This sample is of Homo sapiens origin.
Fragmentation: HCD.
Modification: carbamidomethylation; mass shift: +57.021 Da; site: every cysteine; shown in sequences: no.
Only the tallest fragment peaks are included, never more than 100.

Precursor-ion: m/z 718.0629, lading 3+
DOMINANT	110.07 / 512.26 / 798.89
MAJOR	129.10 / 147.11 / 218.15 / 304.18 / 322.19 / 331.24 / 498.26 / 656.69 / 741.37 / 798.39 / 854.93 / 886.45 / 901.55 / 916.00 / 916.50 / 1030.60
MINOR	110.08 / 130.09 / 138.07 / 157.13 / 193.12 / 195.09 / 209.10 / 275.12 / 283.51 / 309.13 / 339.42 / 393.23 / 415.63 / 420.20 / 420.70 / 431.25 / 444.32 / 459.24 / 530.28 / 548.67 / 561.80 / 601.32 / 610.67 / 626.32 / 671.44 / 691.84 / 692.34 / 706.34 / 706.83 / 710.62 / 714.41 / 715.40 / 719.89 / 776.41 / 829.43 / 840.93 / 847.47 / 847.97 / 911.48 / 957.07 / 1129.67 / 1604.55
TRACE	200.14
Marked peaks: 110.07 is immonium H; 512.26 is b10^2; 798.89 is b15^2 13C; 322.19 is b3; 798.39 is b15^2; 1030.60 is y9; 218.15 is y2; 916.50 is y17^2 13C; 656.69 is y18^3; 854.93 is b16^2; 331.24 is y3; 147.11 is y1; 916.00 is y17^2; 886.45 is b9; 901.55 is y8; 741.37 is b14^2; 304.18 is b3-18; 129.10 is y1-18; 626.32 is b12^2; 601.32 is b6; 459.24 is b4; 691.84 is b13^2; 1129.67 is y10; 714.41 is b7; 847.97 is y16^2 13C; 719.89 is y13^2; 847.47 is y16^2; 911.48 is b17^2; 561.80 is b11^2; 431.25 is a4; 275.12 is int(HH); 130.09 is y1-17; 195.09 is int(GH); 530.28 is b5; 671.44 is y6; 209.10 is int(HA); 829.43 is b8; 444.32 is y4; 157.13 is a2
Hits: {"ALHHAALN(deam)GHVEMVNLLLAK": "99%"}
Modifications: deamidation on N8 | Precursor mass error: +2.1 ppm | Share of listed intensity explained: 83% | From protein: Serine/threonine-protein phosphatase 6 regulatory ankyrin repeat subunit B (ANKRD44, Q8N8A2) | Protein's organism: Homo sapiens